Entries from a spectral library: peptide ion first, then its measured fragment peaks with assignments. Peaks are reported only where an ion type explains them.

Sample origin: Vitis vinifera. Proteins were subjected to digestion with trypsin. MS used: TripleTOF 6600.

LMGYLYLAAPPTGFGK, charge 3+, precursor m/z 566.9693
120.080	22	immonium F
129.101	41	y1-H2O
136.077	22	immonium Y
303.666	22	y6²⁺
351.204	2	y3
367.201	2	int. APPT
509.268	22	y5
578.301	22	b5
606.348	22	y6
703.370	100	y7
704.383	41	y7 isotope
741.354	22	b6
774.408	22	y8
845.457	22	y9
925.486	2	b8
P(correct): 0.99

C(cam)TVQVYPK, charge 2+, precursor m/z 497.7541
129.101	6	y1-H2O
133.043	22	a1
136.077	23	immonium Y
200.137	3	int. VQ-CO
226.151	9	y2-H2O
228.133	23	int. VQ
234.087	46	a2
244.072	16	b2-H2O
244.162	100	y2
245.162	3	y2 isotope
262.082	35	b2
327.199	9	int. VQV
343.138	12	b3-H2O
361.158	17	b3
391.193	4	int. QVY
407.227	48	y3
472.176	9	b4-NH3
488.740	18	p-H2O²⁺
489.210	9	b4
489.248	6	p-NH3²⁺
506.296	25	y4
570.257	6	b5-H2O
588.281	12	b5
617.321	16	y5-NH3
634.361	32	y5
733.427	36	y6
751.341	6	b6
834.467	13	y7
P(correct): 0.99

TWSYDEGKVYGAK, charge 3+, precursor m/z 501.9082
101.070	2	int. GA-CO
102.054	1	immonium E
129.067	19	int. GA
129.102	17	y1-H2O
130.083	2	y1-NH3
136.075	12	immonium Y
147.114	11	y1
159.090	13	immonium W
218.150	2	y2
223.108	40	int. SY-CO
251.101	10	int. SY
260.138	59	a2
270.131	2	b2-H2O
275.173	5	y3
288.132	29	b2
302.102	2	int. DEG
361.714	6	y7²⁺
366.125	6	int. SYD
417.227	3	y8-H2O²⁺
426.227	4	y8²⁺
438.231	17	y4
483.743	5	y9²⁺
495.901	9	p-H2O³⁺
537.303	7	y5
565.282	11	y10²⁺
599.787	2	y11-H2O²⁺
600.288	2	y11-NH3²⁺
608.794	100	y11²⁺
693.319	4	y12-NH3²⁺
701.832	12	y12²⁺
722.418	13	y7
851.467	8	y8
948.466	2	y9-H2O
966.485	16	y9
967.475	5	y9 isotope
1129.536	2	y10
P(correct): 0.99